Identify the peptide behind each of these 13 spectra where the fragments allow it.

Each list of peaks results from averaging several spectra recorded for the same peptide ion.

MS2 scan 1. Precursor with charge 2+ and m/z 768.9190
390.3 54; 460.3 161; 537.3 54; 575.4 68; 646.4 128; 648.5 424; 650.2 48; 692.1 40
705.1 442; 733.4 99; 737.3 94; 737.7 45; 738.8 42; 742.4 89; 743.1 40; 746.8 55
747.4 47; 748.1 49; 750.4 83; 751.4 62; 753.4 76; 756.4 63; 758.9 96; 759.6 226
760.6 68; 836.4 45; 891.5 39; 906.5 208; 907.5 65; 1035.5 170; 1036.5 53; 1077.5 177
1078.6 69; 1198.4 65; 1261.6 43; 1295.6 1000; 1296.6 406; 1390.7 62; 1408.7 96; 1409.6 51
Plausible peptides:
1) KLPYEFIADALEK, probability 99%
Calculated mass: 1535.8235 Da; Cleavages seen: 8 of 12
Fragment matches: 1295.6 -> y(11); 705.1 -> y(12)^2; 648.5 -> y(11)^2; 1296.6 -> y(11) isotope; 906.5 -> y(8); 1077.5 -> b(9); 1035.5 -> y(9); 460.3 -> y(4); 646.4 -> y(6); 1408.7 -> y(12); 742.4 -> y(7)-NH3; 750.4 -> a(6); 1078.6 -> b(9) isotope; 575.4 -> y(5); 907.5 -> y(8) isotope; 1036.5 -> y(9) isotope; 1409.6 -> y(12) isotope; 1261.6 -> b(11); 891.5 -> b(7)

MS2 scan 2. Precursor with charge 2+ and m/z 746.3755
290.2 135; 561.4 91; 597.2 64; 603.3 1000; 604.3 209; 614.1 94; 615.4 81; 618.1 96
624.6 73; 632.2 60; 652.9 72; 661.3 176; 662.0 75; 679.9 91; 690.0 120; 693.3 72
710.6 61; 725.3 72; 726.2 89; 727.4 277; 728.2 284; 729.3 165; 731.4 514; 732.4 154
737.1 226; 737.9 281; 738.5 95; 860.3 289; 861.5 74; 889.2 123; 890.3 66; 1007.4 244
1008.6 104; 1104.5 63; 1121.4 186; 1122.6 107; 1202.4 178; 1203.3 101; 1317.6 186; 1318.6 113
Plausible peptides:
1) LGSLNFEKPSEDR, probability 99%
Calculated mass: 1490.7365 Da; Cleavages seen: 10 of 12
Fragment matches: 603.3 -> y(5); 731.4 -> y(6); 860.3 -> y(7); 1007.4 -> y(8); 737.1 -> precursor-H2O^2; 604.3 -> y(5) isotope; 1317.6 -> b(12); 1121.4 -> y(9); 1202.4 -> b(11); 661.3 -> y(11)^2; 732.4 -> y(6) isotope; 290.2 -> y(2); 889.2 -> b(8); 690.0 -> y(12)^2; 1318.6 -> b(12) isotope; 1122.6 -> y(9) isotope; 1008.6 -> y(8) isotope; 1203.3 -> b(11) isotope; 618.1 -> y(10)^2; 561.4 -> y(9)^2; 890.3 -> b(8) isotope; 1104.5 -> y(9)-NH3; 632.2 -> b(6)

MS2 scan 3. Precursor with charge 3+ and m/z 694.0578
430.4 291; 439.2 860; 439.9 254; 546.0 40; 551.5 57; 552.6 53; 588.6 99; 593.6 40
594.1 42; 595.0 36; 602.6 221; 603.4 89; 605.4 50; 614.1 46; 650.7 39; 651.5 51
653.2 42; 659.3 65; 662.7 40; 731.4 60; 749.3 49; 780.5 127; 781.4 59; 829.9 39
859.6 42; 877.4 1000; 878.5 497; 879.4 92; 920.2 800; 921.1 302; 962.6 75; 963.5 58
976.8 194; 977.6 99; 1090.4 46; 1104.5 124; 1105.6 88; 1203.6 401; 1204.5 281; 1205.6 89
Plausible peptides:
1) KIPIVEYFGGVPPVNVSHK, probability 90%
Calculated mass: 2079.1517 Da; Cleavages seen: 6 of 18
Fragment matches: 877.4 -> y(8); 439.2 -> y(8)^2; 920.2 -> y(17)^2; 878.5 -> y(8) isotope; 1203.6 -> b(11); 1204.5 -> b(11) isotope; 602.6 -> b(11)^2; 976.8 -> y(18)^2 or y(9); 780.5 -> y(7); 1104.5 -> b(10); 1105.6 -> b(10) isotope; 962.6 -> a(8); 781.4 -> y(7) isotope; 551.5 -> b(5); 1090.4 -> y(11); 859.6 -> y(8)-H2O; 546.0 -> y(11)^2

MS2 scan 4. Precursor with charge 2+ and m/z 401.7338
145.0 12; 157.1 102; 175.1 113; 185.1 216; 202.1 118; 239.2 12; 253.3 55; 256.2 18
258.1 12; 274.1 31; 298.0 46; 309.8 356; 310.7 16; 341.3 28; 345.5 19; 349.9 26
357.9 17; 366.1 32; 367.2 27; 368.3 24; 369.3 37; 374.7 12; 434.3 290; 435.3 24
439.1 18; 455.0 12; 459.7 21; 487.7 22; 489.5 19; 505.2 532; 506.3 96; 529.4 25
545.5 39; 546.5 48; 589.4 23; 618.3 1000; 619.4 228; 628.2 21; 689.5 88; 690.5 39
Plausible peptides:
1) LAIAC(cam)VR, probability 99%
Calculated mass: 801.4531 Da; Cleavages seen: 6 of 6
Fragment matches: 618.3 -> y(5); 505.2 -> y(4); 309.8 -> y(5)^2; 434.3 -> y(3); 619.4 -> y(5) isotope; 185.1 -> b(2); 175.1 -> y(1); 157.1 -> a(2) or y(1)-H2O; 506.3 -> y(4) isotope; 689.5 -> y(6); 253.3 -> y(4)^2; 298.0 -> b(3); 690.5 -> y(6) isotope; 369.3 -> b(4); 274.1 -> y(2); 341.3 -> a(4); 529.4 -> b(5); 435.3 -> y(3) isotope; 628.2 -> b(6)

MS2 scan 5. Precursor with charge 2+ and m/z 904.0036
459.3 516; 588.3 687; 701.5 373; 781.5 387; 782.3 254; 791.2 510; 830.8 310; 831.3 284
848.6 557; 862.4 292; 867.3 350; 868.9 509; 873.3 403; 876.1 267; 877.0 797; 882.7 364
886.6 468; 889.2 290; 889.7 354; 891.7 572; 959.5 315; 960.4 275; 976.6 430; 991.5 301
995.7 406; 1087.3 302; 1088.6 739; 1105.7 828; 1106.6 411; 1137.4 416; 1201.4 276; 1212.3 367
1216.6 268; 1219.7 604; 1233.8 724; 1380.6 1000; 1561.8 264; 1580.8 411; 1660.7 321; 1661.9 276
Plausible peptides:
1) ILSIFQEQFIENVVK, probability 99%
Calculated mass: 1805.9927 Da; Cleavages seen: 10 of 14
Fragment matches: 1380.6 -> y(11); 1105.7 -> y(9); 1088.6 -> b(9)-H2O or y(9)-NH3; 1233.8 -> y(10); 588.3 -> y(5); 1219.7 -> b(10); 848.6 -> y(7); 459.3 -> y(4); 791.2 -> y(13)^2; 976.6 -> y(8); 1580.8 -> y(13); 701.5 -> y(6); 959.5 -> b(8); 831.3 -> b(7); 1216.6 -> y(10)-NH3; 1561.8 -> b(13)

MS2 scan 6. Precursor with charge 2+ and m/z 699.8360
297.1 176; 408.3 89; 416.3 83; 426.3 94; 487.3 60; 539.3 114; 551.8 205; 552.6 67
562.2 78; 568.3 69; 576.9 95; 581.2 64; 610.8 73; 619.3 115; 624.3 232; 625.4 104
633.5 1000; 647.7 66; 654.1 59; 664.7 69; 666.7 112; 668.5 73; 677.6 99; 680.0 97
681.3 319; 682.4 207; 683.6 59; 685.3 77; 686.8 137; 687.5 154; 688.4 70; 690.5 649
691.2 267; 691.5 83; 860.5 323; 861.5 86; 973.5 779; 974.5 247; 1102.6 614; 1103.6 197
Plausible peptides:
1) RYGGQQGLIEYD, probability 99%
Calculated mass: 1397.6575 Da; Cleavages seen: 6 of 11
Fragment matches: 633.5 -> b(11)^2; 973.5 -> b(9); 690.5 -> b(6); 1102.6 -> b(10); 860.5 -> b(8); 691.2 -> precursor-H2O^2; 974.5 -> b(9) isotope; 551.8 -> b(10)^2; 1103.6 -> b(10) isotope; 297.1 -> y(2); 539.3 -> y(4); 426.3 -> y(3); 408.3 -> y(3)-H2O; 861.5 -> b(8) isotope; 416.3 -> b(4)-H2O; 562.2 -> b(5); 487.3 -> b(9)^2

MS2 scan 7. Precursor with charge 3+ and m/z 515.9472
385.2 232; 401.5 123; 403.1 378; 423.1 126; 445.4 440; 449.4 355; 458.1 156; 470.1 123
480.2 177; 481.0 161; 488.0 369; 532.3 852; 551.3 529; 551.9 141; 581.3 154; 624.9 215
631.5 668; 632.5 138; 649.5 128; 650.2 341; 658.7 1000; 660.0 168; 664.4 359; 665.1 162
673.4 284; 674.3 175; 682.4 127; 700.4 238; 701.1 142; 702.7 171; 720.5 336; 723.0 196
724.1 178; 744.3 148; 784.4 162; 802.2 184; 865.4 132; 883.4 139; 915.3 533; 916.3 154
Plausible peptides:
1) SLGEQWTLVSGQLK, probability 90%
Calculated mass: 1544.8199 Da; Cleavages seen: 5 of 13
Fragment matches: 532.3 -> y(5); 631.5 -> y(6); 915.3 -> b(8); 551.3 -> b(10)^2; 445.4 -> y(4); 449.4 -> b(8)-H2O^2; 673.4 -> y(12)^2 or a(6); 700.4 -> b(13)^2; 802.2 -> b(7); 784.4 -> b(7)-H2O; 458.1 -> b(8)^2; 916.3 -> b(8) isotope; 744.3 -> y(7); 632.5 -> y(6) isotope

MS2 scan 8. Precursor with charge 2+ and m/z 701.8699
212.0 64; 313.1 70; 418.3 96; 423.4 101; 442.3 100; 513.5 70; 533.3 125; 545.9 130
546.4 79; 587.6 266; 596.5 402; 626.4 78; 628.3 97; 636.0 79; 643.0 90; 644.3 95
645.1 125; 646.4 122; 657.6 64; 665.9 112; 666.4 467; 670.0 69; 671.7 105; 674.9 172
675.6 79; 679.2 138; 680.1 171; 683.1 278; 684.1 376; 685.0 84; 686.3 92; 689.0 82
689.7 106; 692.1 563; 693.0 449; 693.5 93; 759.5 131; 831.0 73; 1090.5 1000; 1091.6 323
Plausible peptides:
1) NPTPSFLLDAATR, probability 99%
Calculated mass: 1401.7252 Da; Cleavages seen: 7 of 12
Fragment matches: 1090.5 -> y(10); 596.5 -> y(11)^2; 1091.6 -> y(10) isotope; 587.6 -> y(11)-H2O^2; 759.5 -> y(7); 545.9 -> y(10)^2; 533.3 -> y(5); 645.1 -> y(12)^2; 646.4 -> y(6); 628.3 -> y(6)-H2O; 418.3 -> y(4); 644.3 -> b(6); 636.0 -> y(12)-H2O^2; 626.4 -> b(6)-H2O; 313.1 -> b(3); 212.0 -> b(2)

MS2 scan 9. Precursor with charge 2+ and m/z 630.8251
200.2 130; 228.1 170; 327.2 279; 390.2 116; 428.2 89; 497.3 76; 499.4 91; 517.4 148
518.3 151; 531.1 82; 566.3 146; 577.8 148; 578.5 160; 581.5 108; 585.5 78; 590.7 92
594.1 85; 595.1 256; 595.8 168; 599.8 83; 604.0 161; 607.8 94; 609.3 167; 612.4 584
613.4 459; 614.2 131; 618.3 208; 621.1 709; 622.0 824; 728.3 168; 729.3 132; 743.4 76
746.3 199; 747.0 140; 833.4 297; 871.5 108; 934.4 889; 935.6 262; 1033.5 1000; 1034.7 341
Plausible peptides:
1) NIVTSDIQNEK, probability 99%
Calculated mass: 1259.6357 Da; Cleavages seen: 6 of 10
Fragment matches: 1033.5 -> y(9); 934.4 -> y(8); 622.0 -> precursor-H2O^2; 1034.7 -> y(9) isotope; 833.4 -> y(7); 327.2 -> b(3); 935.6 -> y(8) isotope; 746.3 -> y(6); 228.1 -> b(2); 728.3 -> y(6)-H2O; 518.3 -> y(4); 517.4 -> y(9)^2; 200.2 -> a(2); 390.2 -> y(3); 871.5 -> b(8); 428.2 -> b(4); 743.4 -> b(7); 497.3 -> b(5)-H2O

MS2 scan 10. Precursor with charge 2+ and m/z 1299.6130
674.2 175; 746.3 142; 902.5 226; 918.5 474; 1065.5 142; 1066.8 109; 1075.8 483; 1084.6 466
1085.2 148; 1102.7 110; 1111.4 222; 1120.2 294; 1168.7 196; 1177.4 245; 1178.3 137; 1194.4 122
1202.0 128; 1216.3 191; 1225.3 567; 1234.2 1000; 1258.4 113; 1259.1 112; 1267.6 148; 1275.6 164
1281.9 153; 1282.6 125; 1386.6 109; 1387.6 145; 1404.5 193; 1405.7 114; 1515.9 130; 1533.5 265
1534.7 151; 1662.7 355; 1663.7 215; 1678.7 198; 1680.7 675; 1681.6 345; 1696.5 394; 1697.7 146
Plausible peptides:
1) MQRIHDHLLMEEEYVQNQER, probability 90%
Calculated mass: 2597.2115 Da; Cleavages seen: 7 of 19
Fragment matches: 1234.2 -> y(19)^2; 1680.7 -> y(13); 918.5 -> b(7); 1662.7 -> b(13); 1681.6 -> y(13) isotope; 1177.4 -> y(9)-NH3; 1404.5 -> b(11); 674.2 -> y(5); 1275.6 -> b(10); 1387.6 -> b(11)-NH3; 1065.5 -> y(8); 1178.3 -> y(9)-NH3 isotope; 1194.4 -> y(9); 1405.7 -> b(11) isotope; 1386.6 -> b(11)-H2O

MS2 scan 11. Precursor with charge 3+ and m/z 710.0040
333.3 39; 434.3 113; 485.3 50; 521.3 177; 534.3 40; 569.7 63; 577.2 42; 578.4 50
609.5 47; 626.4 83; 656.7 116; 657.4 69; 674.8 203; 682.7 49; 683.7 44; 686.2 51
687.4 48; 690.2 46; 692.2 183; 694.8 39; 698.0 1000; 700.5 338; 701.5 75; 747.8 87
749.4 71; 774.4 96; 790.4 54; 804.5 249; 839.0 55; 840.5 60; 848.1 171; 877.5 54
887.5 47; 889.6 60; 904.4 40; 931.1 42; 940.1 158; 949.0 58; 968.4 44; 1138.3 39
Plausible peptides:
1) NGM(ox)VQETQYALQDISTTGR, probability 90%
Calculated mass: 2126.9902 Da; Cleavages seen: 10 of 18
Fragment matches: 804.5 -> b(14)^2; 521.3 -> y(5); 848.1 -> b(15)^2; 940.1 -> b(17)-H2O^2; 434.3 -> y(4); 747.8 -> b(13)^2; 626.4 -> b(11)^2; 749.4 -> y(7); 569.7 -> b(10)^2; 889.6 -> b(16)-H2O^2; 949.0 -> b(17)^2; 839.0 -> b(15)-H2O^2; 877.5 -> y(8); 534.3 -> b(9)^2; 904.4 -> b(8); 333.3 -> y(3)

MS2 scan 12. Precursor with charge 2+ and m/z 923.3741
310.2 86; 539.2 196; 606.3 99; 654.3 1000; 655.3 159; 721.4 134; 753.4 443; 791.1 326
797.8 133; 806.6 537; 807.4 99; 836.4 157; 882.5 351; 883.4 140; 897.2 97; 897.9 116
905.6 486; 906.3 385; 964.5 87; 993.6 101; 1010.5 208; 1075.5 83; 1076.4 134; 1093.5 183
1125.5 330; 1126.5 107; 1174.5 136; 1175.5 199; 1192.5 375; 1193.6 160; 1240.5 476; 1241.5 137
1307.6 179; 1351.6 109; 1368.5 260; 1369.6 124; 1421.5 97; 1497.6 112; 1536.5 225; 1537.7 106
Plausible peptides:
1) SFNEQDDQEVDNDYK, probability 99%
Calculated mass: 1844.7337 Da; Cleavages seen: 12 of 14
Fragment matches: 654.3 -> y(5); 806.6 -> y(13)^2; 1240.5 -> y(10); 753.4 -> y(6); 1192.5 -> b(10); 882.5 -> y(7); 1125.5 -> y(9); 1368.5 -> y(11); 1536.5 -> b(13); 1010.5 -> y(8); 1175.5 -> b(10)-NH3; 539.2 -> y(4); 1093.5 -> b(9); 1307.6 -> b(11); 1193.6 -> b(10) isotope; 655.3 -> y(5) isotope; 836.4 -> b(7); 883.4 -> y(7) isotope; 1241.5 -> y(10) isotope; 1174.5 -> b(10)-H2O; 1076.4 -> b(9)-NH3; 721.4 -> b(6); 1369.6 -> y(11) isotope; 1497.6 -> y(12); 1351.6 -> y(11)-NH3; 1126.5 -> y(9) isotope; 1537.7 -> b(13) isotope; 993.6 -> y(8)-NH3; 606.3 -> b(5); 1421.5 -> b(12); 964.5 -> b(8); 310.2 -> y(2); 1075.5 -> b(9)-H2O

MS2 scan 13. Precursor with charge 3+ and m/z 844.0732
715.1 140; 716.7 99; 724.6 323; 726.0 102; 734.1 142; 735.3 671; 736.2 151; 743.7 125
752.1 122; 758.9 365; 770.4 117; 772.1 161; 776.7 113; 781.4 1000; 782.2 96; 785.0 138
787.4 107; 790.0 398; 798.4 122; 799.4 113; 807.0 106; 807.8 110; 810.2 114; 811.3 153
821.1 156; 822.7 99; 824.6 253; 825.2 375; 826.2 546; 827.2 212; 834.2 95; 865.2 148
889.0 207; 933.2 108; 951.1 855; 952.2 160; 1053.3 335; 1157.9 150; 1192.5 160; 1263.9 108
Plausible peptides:
1) SQLESYISNIETTISEPNVMM(ox)K, probability 30%
2) SQLESYISNIETTISEPNVM(ox)MK, probability 30%
Localization is not certain.
Fragment matches (first sequence): 781.4 -> b(14)-H2O^2; 951.1 -> y(8); 735.3 -> y(6); 790.0 -> b(14)^2; 1053.3 -> b(19)^2; 724.6 -> b(13)-H2O^2; 952.2 -> y(8) isotope; 1192.5 -> b(21)^2; 821.1 -> b(7); 736.2 -> y(6) isotope; 1157.9 -> y(20)^2; 933.2 -> y(8)-H2O

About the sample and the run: Biological source: Schizosaccharomyces pombe. The fragmentation method was CID. The fragment scans are low resolution (about ±0.5 m/z).